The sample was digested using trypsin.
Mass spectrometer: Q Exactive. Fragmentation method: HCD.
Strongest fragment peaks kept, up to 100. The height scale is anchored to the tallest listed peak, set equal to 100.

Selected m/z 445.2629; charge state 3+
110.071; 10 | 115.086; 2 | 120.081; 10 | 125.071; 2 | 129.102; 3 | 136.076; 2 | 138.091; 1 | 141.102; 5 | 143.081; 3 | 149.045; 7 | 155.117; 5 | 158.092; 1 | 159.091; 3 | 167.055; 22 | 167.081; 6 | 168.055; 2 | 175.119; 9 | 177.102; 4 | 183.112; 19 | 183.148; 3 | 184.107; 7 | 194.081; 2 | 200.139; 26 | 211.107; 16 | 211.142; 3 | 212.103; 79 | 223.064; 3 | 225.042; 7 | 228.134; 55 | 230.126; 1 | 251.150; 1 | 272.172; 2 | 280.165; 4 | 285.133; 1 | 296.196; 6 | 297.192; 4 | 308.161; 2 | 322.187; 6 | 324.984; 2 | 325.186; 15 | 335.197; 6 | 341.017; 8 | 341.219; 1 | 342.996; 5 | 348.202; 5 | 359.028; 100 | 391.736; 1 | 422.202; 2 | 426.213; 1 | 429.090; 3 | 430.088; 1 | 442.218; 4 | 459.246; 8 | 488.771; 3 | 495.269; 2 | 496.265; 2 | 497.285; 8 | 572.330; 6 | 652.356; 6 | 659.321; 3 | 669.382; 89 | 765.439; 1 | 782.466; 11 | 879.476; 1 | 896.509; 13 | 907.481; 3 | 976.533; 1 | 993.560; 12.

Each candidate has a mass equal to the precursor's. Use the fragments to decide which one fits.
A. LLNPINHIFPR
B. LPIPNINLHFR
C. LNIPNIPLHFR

C fits best.

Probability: 99%
Annotated peaks: 175.119 [y1], 322.187 [y2], 459.246 [y3], 230.126 [y3++], 572.330 [y4], 669.382 [y5], 335.197 [y5++], 782.466 [y6], 391.736 [y6++], 896.509 [y7], 993.560 [y8], 497.285 [y8++], 228.134 [b2], 341.219 [b3], 158.092 [y1-NH3], 442.218 [y3-NH3], 652.356 [y5-NH3], 765.439 [y6-NH3], 879.476 [y7-NH3], 976.533 [y8-NH3], 488.771 [y8-NH3++], 211.107 [b2-NH3], 200.139 [a2], 183.148 [internal IP-CO], 184.107 [internal PN-CO], 211.142 [internal IP], 212.103 [internal PN], 251.150 [internal LH], 285.133 [internal HF], 325.186 [internal NIP], 348.202 [internal PLH], 495.269 [internal PLHF], 110.071 [imm(H)], 120.081 [imm(F)]